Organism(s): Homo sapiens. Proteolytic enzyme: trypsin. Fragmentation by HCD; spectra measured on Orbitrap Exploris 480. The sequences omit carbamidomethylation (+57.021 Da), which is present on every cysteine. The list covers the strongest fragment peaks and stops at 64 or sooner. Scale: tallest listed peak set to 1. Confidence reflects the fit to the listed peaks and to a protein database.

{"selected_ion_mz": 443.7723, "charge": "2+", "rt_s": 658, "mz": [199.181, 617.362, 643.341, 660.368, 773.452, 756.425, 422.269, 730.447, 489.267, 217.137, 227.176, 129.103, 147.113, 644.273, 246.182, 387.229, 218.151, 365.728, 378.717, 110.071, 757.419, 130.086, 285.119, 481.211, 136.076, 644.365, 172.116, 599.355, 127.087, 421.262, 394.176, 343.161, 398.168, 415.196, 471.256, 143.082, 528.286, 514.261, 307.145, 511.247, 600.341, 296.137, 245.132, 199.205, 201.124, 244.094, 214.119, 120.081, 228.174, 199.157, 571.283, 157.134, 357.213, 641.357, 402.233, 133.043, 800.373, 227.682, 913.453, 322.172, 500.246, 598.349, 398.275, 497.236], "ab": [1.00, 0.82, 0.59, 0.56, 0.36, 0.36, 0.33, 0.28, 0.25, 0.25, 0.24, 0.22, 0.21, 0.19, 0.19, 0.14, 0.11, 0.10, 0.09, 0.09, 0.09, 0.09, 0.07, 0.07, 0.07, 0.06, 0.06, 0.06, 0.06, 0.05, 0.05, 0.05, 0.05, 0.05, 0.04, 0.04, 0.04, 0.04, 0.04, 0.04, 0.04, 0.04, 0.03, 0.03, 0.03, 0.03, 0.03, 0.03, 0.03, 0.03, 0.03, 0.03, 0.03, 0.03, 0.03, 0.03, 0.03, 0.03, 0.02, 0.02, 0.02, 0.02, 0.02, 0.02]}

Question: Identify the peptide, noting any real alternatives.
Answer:
* IIK[+43.0058]NEVK (90%)

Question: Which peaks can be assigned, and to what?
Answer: 129.103 y1-H2O, 130.086 y1-NH3, 147.113 y1, 199.181 a2, 227.176 b2, 244.094 internal-NE, 246.182 y2, 322.172 y5-NH3++, 343.161 internal-NEV, 357.213 y3-H2O, 378.717 y6-NH3++, 387.229 y6++, 398.275 b3, 415.196 internal-K[+43.0058]NE, 471.256 y4-H2O, 489.267 y4, 514.261 internal-K[+43.0058]NEV, 641.357 b5, 643.341 y5-NH3, 660.368 y5, 756.425 y6-NH3, 773.452 y6

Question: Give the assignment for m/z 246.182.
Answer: m/z 246.182 corresponds to y2, i.e. the last 2 residues (VK), charge 1+.

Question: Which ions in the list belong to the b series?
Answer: b2, b3 and b5.

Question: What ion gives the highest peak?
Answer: That peak, m/z 199.181, is a2: the first 2 residues (II), charge 1+, minus CO.

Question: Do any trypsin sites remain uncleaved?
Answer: The peptide contains none.